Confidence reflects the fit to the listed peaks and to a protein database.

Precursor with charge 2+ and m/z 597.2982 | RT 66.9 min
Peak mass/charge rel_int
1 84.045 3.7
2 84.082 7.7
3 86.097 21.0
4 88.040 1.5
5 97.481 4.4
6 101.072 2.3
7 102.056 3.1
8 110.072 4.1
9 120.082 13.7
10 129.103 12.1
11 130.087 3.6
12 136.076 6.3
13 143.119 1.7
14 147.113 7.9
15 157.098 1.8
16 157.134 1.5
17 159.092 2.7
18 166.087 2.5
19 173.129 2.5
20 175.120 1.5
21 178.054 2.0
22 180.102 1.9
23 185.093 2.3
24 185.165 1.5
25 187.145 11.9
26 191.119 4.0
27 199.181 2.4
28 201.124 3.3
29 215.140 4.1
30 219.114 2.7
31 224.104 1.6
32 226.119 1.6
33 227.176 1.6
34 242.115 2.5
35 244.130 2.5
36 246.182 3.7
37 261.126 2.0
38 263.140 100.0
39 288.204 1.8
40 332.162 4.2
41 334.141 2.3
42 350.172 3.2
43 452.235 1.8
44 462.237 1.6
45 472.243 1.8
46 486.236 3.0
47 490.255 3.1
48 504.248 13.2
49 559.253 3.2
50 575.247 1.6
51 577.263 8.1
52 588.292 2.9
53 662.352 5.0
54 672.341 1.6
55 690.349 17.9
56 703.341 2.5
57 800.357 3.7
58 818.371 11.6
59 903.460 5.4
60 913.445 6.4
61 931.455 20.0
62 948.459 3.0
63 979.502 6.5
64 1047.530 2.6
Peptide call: FADKDIPGSPF, 0.99
Molecular formula: C56H80N12O17
Error: +4.5 ppm
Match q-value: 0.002
Residues the ladder does not order: F1-A2, P7-G8
Fragment annotation:
| m/z | ion |
|---|---|
| 166.09 | y1 |
| 263.14 | y2 |
| 350.17 | y3 |
| 504.25 | y5 |
| 219.11 | b2 |
| 334.14 | b3 |
| 462.24 | b4 |
| 577.26 | b5 |
| 690.35 | b6 |
| 931.46 | b9 |
| 332.16 | y3-H2O |
| 486.24 | y5-H2O |
| 559.25 | b5-H2O |
| 672.34 | b6-H2O |
| 913.45 | b9-H2O |
| 191.12 | a2 |
| 662.35 | a6 |
| 903.46 | a9 |
| 588.29 | prec-H2O^2 |
| 157.10 | internal-SP-CO |
| 185.09 | internal-SP |
| 224.10 | internal-PGS-H2O |
| 242.12 | internal-PGS |
| 244.13 | internal-DK |
| 472.24 | internal-DKDI |
| 84.08 | immonium K-NH3 |
| 86.10 | immonium L/I |
| 88.04 | immonium D |
| 120.08 | immonium F |

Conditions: The study compares how the proteome of coral tissue and skeletal matrix of Montipora capitata responds to thermal bleaching. Colonies were split into clonal halves kept at ambient (about 25 °C) or raised (about 30 °C) temperature. The runs deposited here are skeletal matrix samples from non-bleached corals. Sample conditions: organism: Montipora capitata; material: skeletal matrix; treatment: non-bleached. The proteins underwent trypsin digestion. Instrument and fragmentation method: Q Exactive, HCD.